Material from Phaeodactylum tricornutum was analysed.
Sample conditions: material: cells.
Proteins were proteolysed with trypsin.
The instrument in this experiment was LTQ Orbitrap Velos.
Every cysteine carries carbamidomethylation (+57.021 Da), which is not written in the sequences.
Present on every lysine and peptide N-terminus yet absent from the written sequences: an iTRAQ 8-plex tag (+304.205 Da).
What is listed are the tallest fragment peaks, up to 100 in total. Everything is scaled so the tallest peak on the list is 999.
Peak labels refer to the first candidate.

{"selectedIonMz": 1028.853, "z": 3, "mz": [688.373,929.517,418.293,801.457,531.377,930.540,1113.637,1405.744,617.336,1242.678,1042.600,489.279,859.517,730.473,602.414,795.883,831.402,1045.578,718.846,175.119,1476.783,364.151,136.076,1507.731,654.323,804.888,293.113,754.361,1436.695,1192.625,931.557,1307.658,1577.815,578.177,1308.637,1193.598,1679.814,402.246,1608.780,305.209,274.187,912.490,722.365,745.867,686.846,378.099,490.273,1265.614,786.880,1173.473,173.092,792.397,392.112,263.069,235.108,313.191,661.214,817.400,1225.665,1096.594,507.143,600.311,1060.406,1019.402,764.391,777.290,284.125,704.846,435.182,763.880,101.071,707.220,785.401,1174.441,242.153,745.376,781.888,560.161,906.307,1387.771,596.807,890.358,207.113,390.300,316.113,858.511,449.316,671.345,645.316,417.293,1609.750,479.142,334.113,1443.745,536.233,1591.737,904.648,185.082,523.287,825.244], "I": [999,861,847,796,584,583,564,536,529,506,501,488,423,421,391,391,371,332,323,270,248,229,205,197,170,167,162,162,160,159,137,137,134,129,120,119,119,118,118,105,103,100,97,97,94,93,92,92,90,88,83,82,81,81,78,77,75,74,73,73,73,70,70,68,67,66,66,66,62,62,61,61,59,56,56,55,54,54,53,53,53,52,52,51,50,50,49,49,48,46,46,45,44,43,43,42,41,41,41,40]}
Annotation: 175.119 = y1 +R; 274.187 = y2 +V; 402.246 = y3 +Q; 489.279 = y4 +S; 617.336 = y5 +Q; 688.373 = y6 +A; 801.457 = y7 +L; 929.517 = y8 +Q; 1042.600 = y9 +L; 1113.637 = y10 +A; 1242.678 = y11 +E; 1405.744 = y12 +Y; 1476.783 = y13 +A; 1577.815 = y14 +T; 418.293 = b1 +I; 531.377 = b2 +L; 602.414 = b3 +A; 730.473 = b4 +Q; 859.517 = b5 +E; 1045.578 = b7 +AD; 1192.625 = b8 +M[Oxidation]; 1307.658 = b9 +D; 1436.695 = b10 +E; 1507.731 = b11 +A; 1608.780 = b12 +T; 1679.814 = b13 +A; 600.311 = y5-NH3; 671.345 = y6-NH3; 912.490 = y8-NH3; 1096.594 = y10-NH3; 1225.665 = y11-NH3; 1591.737 = b12-NH3; 390.300 = a1; 173.092 = int. AT; 207.113 = int. AY-CO; 235.108 = int. AY; 263.069 = int. DM[Oxidation]; 293.113 = int. YE; 316.113 = int. EAD; 364.151 = int. AYE; 378.099 = int. DM[Oxidation]D; 392.112 = int. M[Oxidation]DE; 101.071 = imm. Q; 136.076 = imm. Y
Peptide call: ILAQEADM[Oxidation]DEATAYEALQLAQSQVR
Probability correct: 99%
Modifications: oxidation on M8
Elemental formula: C124[13C]7H214N35[15N]O47S
Cleavages seen: 23 of 24
Species: Phaeodactylum tricornutum
Order taken from the database: A6-D7